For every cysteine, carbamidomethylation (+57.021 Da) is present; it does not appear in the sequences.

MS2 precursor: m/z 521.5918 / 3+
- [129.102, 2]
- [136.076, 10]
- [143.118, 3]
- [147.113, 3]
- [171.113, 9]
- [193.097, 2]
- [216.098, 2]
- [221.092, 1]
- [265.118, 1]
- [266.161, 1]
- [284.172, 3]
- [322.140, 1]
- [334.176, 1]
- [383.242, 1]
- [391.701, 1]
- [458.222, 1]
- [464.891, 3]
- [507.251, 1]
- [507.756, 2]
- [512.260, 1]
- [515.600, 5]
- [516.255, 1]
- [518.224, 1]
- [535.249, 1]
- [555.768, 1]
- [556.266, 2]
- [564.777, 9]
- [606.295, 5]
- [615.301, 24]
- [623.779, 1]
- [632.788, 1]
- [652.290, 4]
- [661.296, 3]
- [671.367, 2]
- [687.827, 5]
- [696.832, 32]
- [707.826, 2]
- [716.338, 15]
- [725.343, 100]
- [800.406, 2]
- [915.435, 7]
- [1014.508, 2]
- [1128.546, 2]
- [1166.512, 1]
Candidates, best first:
#1 IGYTNVDECKVHK [firm, 99%]
Formula: C67H107N19O22S | Precursor mass error: -1.5 ppm | Cleavages seen: 11 of 12 | Order taken from the database: C9-K10
Fragment ions: 129.10: y1-H2O | 136.08: immonium Y | 143.12: a2 | 147.11: y1 | 171.11: b2 | 193.10: internal GY-CO | 216.10: internal TN | 221.09: internal GY | 265.12: internal YT | 266.16: y2-H2O | 284.17: y2 | 322.14: internal GYT | 334.18: b3 | 383.24: y3 | 391.70: y6-H2O 2+ | 458.22: y7 2+ | 464.89: y11 3+ | 507.76: y8 2+ | 555.77: y9-H2O 2+ | 556.27: y9-NH3 2+ | 564.78: y9 2+ | 606.30: y10-H2O 2+ | 615.30: y10 2+ | 671.37: y5 | 687.83: y11-H2O 2+ | 696.83: y11 2+ | 716.34: y12-H2O 2+ | 725.34: y12 2+ | 800.41: y6 | 915.44: y7 | 1014.51: y8 | 1128.55: y9

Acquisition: Conditions of this sample: run type: standard. The fragments were produced by HCD. Origin: chemical peptide synthesis.